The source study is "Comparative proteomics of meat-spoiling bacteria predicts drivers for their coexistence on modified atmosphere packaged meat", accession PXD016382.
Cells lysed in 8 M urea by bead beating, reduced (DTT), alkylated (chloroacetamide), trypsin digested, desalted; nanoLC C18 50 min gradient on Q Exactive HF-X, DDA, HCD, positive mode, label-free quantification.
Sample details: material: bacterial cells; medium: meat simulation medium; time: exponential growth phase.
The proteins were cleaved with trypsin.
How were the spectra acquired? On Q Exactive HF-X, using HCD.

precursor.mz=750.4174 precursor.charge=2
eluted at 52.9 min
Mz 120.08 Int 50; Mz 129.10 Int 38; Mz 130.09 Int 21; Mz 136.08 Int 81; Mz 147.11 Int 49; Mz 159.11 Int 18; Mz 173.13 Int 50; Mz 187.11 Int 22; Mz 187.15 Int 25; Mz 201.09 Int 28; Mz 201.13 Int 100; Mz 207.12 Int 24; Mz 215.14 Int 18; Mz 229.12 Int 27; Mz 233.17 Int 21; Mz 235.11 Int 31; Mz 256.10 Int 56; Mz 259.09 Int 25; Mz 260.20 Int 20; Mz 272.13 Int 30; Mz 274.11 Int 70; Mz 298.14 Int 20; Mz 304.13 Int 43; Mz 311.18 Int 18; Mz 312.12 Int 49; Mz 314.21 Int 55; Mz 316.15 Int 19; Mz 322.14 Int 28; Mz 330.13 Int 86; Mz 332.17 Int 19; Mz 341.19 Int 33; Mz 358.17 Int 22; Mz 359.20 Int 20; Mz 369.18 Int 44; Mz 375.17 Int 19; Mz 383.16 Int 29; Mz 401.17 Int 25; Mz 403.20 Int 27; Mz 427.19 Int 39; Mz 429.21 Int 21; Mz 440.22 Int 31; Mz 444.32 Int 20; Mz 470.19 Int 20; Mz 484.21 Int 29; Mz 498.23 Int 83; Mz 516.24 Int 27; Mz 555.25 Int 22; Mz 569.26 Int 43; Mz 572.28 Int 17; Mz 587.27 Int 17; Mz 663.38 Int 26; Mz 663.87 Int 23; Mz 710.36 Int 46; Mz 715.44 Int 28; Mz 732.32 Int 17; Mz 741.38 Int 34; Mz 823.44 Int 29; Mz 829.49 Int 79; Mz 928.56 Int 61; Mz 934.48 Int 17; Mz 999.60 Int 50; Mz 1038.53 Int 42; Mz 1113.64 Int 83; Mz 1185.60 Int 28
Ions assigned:
- y1+ +K, 147.11
- y2+ +I, 260.20
- y4+ +LA, 444.32
- y7+ +GVD, 715.44
- y8+ +N, 829.49
- y9+ +V, 928.56
- y10+ +A, 999.60
- y11+ +N, 1113.64
- b3+ +N(deam)GT, 274.11
- b6+ +INA, 572.28
- y1-H2O+, 129.10
- y1-NH3+, 130.09
- y3-NH3+, 314.21
- b3-H2O+, 256.10
- b4-H2O+, 369.18
- b5-NH3+, 484.21
- b6-NH3+, 555.25
- int GVD, 272.13
Plausible peptides:
- N(deam)GTINAVNGVDLAIK | strong, 95%
Formula: C64H110N18O23 | Theoretical neutral mass: 1498.7991 Da | Error: +14.1 ppm | Matched intensity: 34% | Bond coverage: 9 of 14 | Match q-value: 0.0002 | Protein: Methionine ABC transporter ATP-binding protein (CKN69_05625, A0A2R8A2X3) | Protein positions: 15-29 | Observed mass: 1498.820 Da | Residues whose order the peaks leave open: N1-T3, G9-D11, L12-A13